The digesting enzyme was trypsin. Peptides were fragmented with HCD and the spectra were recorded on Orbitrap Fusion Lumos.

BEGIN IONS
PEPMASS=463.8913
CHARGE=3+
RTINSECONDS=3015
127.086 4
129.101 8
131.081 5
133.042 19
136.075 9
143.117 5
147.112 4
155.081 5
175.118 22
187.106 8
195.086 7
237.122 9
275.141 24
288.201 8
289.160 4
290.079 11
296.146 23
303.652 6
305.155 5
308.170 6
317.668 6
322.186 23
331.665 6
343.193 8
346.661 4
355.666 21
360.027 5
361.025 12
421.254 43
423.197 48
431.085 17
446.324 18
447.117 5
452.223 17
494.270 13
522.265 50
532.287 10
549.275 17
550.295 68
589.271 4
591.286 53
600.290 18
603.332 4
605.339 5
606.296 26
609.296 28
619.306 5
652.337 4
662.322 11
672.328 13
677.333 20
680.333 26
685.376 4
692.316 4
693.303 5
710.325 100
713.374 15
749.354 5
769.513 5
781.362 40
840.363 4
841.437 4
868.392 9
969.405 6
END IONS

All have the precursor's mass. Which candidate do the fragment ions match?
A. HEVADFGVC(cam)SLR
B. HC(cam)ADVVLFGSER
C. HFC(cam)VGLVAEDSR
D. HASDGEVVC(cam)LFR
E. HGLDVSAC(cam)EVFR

HGLDVSAC(cam)EVFR, labeled E. The b and y ion matches total 3 for A, 1 for B, 1 for C, 3 for D and 17 for E.

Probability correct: 99%
Fragment ions: 710.325 -> y5 | 550.295 -> y4 | 591.286 -> b6-H2O | 522.265 -> b5 | 423.197 -> b4 | 421.254 -> y3 | 781.362 -> y6 | 609.296 -> b6 | 680.333 -> b7 | 322.186 -> y2 | 296.146 -> b6-H2O++ | 175.118 -> y1 | 355.666 -> y5++ | 133.042 -> C(cam) immonium | 494.270 -> a5 | 662.322 -> b7-H2O | 290.079 -> C(cam)E internal | 532.287 -> y4-H2O | 868.392 -> y7 | 187.106 -> VS internal | 195.086 -> b2 | 308.170 -> b3 | 331.665 -> b7-H2O++ | 969.405 -> b9 | 305.155 -> b6++ | 693.303 -> y5-NH3 | 346.661 -> y5-H2O++ | 692.316 -> y5-H2O | 840.363 -> b8 | 652.337 -> a7
Looks chimeric with: AFHPFIAGPYNR (3+, m/z 463.91): 289.160 -> y2 | 452.223 -> y3 | 549.275 -> y4 | 600.290 -> b5 | 606.296 -> y5 | 677.333 -> y6 | 713.374 -> b6 | 841.437 -> b8